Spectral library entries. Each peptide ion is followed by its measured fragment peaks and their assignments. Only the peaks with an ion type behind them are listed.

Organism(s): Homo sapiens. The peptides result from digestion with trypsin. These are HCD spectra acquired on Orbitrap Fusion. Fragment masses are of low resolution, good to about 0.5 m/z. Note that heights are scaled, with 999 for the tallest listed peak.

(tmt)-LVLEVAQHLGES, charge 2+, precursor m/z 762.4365
982.7;999 b(7),
684.5;621 b(4),
854.6;540 b(6),
783.6;467 b(5),
560.4;340 b(8)++,
343.4;163 b(1),
645.5;162 b(10)++,
542.2;142 y(5),
617.1;138 b(9)++,
555.5;135 b(3),
983.7;134 b(7) isotope,
442.4;127 b(2),
954.7;120 a(7),
784.6;97 b(5) isotope,
855.6;79 b(6) isotope,
685.5;77 b(4) isotope,
315.2;70 a(1),
656.6;63 a(4),
537.5;47 b(3)-H2O,
524.3;45 y(5)-H2O,
292.2;42 y(3),
755.6;42 a(5),
741.4;41 y(7)
Match confidence: firm, 99%

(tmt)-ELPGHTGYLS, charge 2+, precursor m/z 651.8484
626.4;999 b(4),
461.3;826 b(7)++,
382.3;553 y(3),
432.8;508 b(6)++,
472.4;500 b(2),
439.4;296 y(4),
136.1;286 Imm-Y,
359.3;270 b(1),
542.9;251 b(8)++,
735.5;197 a(5),
763.5;190 b(5),
444.4;120 a(2),
569.4;116 b(3),
598.4;96 a(4),
627.4;96 b(4) isotope,
331.3;64 a(1),
473.3;61 b(2) isotope,
219.2;58 y(2),
360.1;47 b(1) isotope,
921.6;42 b(7)
Match confidence: firm, 99%

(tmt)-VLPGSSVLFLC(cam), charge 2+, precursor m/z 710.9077
869.6;999 b(7),
770.5;929 b(6),
982.7;849 b(8),
179.1;847 y(1),
292.2;630 y(2),
442.4;597 b(2),
329.3;463 b(1),
771.5;362 b(6) isotope,
851.5;309 b(7)-H2O,
752.4;306 b(6)-H2O,
683.5;246 b(5),
301.3;206 a(1),
596.5;175 b(4),
964.6;162 b(8)-H2O,
414.3;144 a(2),
1129.7;142 b(9),
870.5;141 b(7) isotope,
753.5;103 b(6)-H2O isotope
Match confidence: firm, 99%